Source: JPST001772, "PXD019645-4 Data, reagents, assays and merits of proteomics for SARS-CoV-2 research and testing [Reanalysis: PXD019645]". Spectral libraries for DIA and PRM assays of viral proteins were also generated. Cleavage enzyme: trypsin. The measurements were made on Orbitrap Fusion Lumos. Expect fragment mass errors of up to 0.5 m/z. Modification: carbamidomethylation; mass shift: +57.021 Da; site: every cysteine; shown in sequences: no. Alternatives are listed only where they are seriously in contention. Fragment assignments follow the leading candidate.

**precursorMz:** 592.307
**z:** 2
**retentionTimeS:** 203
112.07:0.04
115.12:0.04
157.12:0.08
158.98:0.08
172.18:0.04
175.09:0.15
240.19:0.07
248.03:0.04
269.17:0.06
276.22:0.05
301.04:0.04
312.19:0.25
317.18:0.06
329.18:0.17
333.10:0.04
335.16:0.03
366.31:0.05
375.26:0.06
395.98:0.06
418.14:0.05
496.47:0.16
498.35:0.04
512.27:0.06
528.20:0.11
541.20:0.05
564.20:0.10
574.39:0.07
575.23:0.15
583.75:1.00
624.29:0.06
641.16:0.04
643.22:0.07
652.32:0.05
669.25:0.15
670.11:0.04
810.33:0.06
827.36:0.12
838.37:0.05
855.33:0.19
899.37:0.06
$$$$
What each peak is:
175.09 y1
329.18 y3
643.22 y5
899.37 y7
541.20 b4
669.25 b5
855.33 b6
157.12 y1-H2O
312.19 y3-NH3
395.98 b3-NH3
652.32 b5-NH3
838.37 b6-NH3
827.36 a6
158.98 imm. W
670.11 b5 13C
ID: RQQQQWPGR
P(correct): 99%
PTMs: none
Elemental formula: C50H78N20O14
Monoisotopic mass: 1182.6006 Da
Bond coverage: 5 of 8
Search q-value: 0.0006
Observed mass: 1182.599 Da
Order not shown by the fragments: R1-Q2, P7-G8